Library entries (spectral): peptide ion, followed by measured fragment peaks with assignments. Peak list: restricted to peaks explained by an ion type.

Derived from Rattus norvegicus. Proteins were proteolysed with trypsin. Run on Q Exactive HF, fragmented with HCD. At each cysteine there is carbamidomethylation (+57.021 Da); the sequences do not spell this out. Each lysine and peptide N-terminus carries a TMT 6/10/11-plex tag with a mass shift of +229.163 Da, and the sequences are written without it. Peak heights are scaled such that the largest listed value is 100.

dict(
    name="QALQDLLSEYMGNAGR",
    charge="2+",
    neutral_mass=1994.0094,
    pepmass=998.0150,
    mz=[136.076, 175.120, 230.171, 358.228, 429.267, 542.354, 670.413, 768.337, 785.440, 898.528, 984.422, 989.010, 989.509, 1011.606, 1210.593, 1227.682, 1325.610, 1453.674, 1566.772, 1637.789],
    relInt=[29, 29, 100, 78, 58, 43, 33, 32, 96, 27, 32, 36, 53, 32, 71, 24, 28, 29, 23, 43],
    ann=["imm(Y)", "y1", "whole tag", "b1", "b2", "b3", "b4", "y7", "b5", "b6", "y9", "p-H2O²⁺", "p-NH3²⁺", "b7", "y11", "b9", "y12", "y13", "y14", "y15"]
)
How sure: 99%